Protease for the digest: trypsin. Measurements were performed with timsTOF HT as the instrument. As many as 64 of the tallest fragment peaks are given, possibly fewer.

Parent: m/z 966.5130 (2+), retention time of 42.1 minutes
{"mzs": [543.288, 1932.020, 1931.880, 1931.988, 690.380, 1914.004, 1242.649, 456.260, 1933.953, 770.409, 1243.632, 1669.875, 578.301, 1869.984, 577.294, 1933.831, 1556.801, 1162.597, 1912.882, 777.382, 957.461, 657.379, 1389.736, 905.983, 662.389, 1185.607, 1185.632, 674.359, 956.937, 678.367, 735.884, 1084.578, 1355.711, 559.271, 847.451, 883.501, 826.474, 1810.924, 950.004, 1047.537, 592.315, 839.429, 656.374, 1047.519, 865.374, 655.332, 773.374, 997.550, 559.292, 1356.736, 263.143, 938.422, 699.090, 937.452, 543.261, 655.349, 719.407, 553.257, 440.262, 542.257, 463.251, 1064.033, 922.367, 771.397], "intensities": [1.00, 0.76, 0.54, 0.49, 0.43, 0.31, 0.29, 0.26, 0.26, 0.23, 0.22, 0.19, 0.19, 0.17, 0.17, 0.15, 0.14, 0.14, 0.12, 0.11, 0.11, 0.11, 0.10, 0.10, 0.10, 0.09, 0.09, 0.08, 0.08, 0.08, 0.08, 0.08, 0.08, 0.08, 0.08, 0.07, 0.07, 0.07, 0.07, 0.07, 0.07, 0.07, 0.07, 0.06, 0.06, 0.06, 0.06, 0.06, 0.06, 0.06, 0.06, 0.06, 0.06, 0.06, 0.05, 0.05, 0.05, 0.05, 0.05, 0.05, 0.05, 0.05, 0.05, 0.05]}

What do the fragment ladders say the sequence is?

A neutral mass of 1931.011 Da follows from the precursor at m/z 966.5130 with charge 2+.

y ions read from the C-terminal end; the starting point is water plus a proton (19.018):
y? 456.260: +437.242 = an unassigned stretch
y? 543.288: +87.028 = S
y? 656.374: +113.086 = L/I
y? 770.409: +114.035 = N
y? 883.501: +113.092 = L/I
y? 997.550: +114.049 = N
y? 1084.578: +87.028 = S
y? 1185.632: +101.054 = T
y? 1242.649: +57.017 = G
y? 1556.801: +314.152 = possibly Q + W (order not shown)
y? 1669.875: +113.074 = L/I
Last y ion to whole peptide (MH+): 262.14 = possibly V + Y (order not shown)

The b ions, taken from the N-terminus, build up from a proton (1.007):
b2 263.143: +262.136 = possibly V + Y (order not shown)
b4 463.251: +200.108 = possibly L/I + S, or T + V (order not shown)
b5 577.294: +114.043 = N
b6 690.380: +113.086 = L/I
b? 1162.597: +472.217 = an unassigned stretch
b? 1389.736: +227.139 = possibly A + R, or L/I + N, or Q + V (order not shown)

Joining the ladders at b 463.251 and y 1556.801: 87.03 = S

That gives [262.136]LSNLGTSNLNLS[437.242]; these steps do not settle the rest. Each L may be isoleucine.

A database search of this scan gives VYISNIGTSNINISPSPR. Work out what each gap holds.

262.136: VY, 262.132 by calculation
437.242: PSPR, 437.239 by calculation
Calculated mass 1931.011 Da; observed 1931.011 Da.

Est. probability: 99%
Interpreted peaks:
263.143,b2
456.260,y4
463.251,b4
543.288,y5
559.292,b5-H2O
577.294,b5
656.374,y6
662.389,a6
678.367,y13^2+
690.380,b6
770.409,y7
883.501,y8
997.550,y9
1084.578,y10
1162.597,b11
1185.632,y11
1242.649,y12
1355.711,y13
1389.736,b13
1556.801,y15
1669.875,y16
1932.020,precursor